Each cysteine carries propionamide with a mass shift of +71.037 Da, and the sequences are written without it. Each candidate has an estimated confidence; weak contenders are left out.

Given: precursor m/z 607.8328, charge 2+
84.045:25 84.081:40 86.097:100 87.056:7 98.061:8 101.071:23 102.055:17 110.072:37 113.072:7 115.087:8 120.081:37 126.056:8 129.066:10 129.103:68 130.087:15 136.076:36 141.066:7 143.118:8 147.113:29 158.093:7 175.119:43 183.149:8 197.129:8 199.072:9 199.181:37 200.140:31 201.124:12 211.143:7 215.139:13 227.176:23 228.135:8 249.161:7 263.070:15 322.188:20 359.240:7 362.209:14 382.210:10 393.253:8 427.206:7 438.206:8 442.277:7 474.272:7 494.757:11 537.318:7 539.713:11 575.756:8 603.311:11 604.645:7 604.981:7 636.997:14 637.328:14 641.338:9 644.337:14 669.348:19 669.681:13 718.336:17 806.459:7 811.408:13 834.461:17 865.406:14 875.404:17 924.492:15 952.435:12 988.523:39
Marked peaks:
175.119	y1
427.206	y3
641.338	y5
875.404	y7
438.206	y7²⁺
227.176	b2
158.093	y1-NH3
811.408	y7-CH4SO
924.492	y8-CH4SO
199.181	a2
86.097	L/I immonium
110.072	H immonium
Peptide call: LIISM(ox)TLHDR (prob. 98%)
PTMs: oxidation on M5
Molecular formula: C52H91N15O16S
Error: +1.8 ppm
Share of listed intensity explained: 29%
Taxon: Homo sapiens
Order taken from the database: S4-M5, T6-L7, H8-D9

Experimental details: Material from Homo sapiens was analysed. Experimental condition: material: anti-Flag immunoprecipitate from whole-cell lysate; extract: Flag affinity pull-down, SDS-PAGE gel bands. Protein digestion was performed with trypsin. MS/MS on Q Exactive HF, fragmentation by HCD.